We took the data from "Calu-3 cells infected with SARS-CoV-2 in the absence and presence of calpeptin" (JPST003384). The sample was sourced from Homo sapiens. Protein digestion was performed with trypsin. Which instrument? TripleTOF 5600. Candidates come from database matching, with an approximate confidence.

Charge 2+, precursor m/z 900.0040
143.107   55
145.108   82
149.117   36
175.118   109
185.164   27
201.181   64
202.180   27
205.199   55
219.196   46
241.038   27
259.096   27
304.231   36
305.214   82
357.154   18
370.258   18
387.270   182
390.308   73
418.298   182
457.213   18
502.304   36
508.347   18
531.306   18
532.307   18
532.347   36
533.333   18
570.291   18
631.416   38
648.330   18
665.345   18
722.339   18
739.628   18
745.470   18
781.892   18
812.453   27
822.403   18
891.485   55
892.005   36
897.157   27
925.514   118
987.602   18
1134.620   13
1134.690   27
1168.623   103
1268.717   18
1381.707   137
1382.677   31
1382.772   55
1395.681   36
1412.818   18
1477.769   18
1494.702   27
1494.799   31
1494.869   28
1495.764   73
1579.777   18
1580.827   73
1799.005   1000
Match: [iTRAQ8plex]-INVNEIFYDLVR
P(correct): 0.99
Chemical formula: C76[13C]7H131N20[15N]O23
Calculated mass: 1797.9932 Da
Precursor error: +0.1 ppm
Matched intensity: 62%
Bonds covered: 7 of 11
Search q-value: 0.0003
Stretches of unproven order: N4-E5, I6-Y8, L10-V11
Peak assignments:
143.107   55 unassigned
145.108   82 unassigned
149.117   36 unassigned
175.118   109 y1+
185.164   27 unassigned
201.181   64 unassigned
202.180   27 unassigned
205.199   55 unassigned
219.196   46 unassigned
241.038   27 unassigned
259.096   27 unassigned
304.231   36 unassigned
305.214   82 intact tag
357.154   18 unassigned
370.258   18 unassigned
387.270   182 y3+
390.308   73 a1+
418.298   182 b1+
457.213   18 unassigned
502.304   36 y4+
508.347   18 unassigned
531.306   18 unassigned
532.307   18 unassigned
532.347   36 b2+
533.333   18 unassigned
570.291   18 unassigned
631.416   38 b3+
648.330   18 y5-NH3+
665.345   18 unassigned
722.339   18 unassigned
739.628   18 unassigned
745.470   18 unassigned
781.892   18 unassigned
812.453   27 unassigned
822.403   18 unassigned
891.485   55 parent-NH3++
892.005   36 unassigned
897.157   27 unassigned
925.514   118 y7+
987.602   18 unassigned
1134.620   13 unassigned
1134.690   27 unassigned
1168.623   103 y9+
1268.717   18 unassigned
1381.707   137 y11+
1382.677   31 unassigned
1382.772   55 unassigned
1395.681   36 unassigned
1412.818   18 unassigned
1477.769   18 unassigned
1494.702   27 unassigned
1494.799   31 unassigned
1494.869   28 unassigned
1495.764   73 unassigned
1579.777   18 unassigned
1580.827   73 unassigned
1799.005   1000 parent+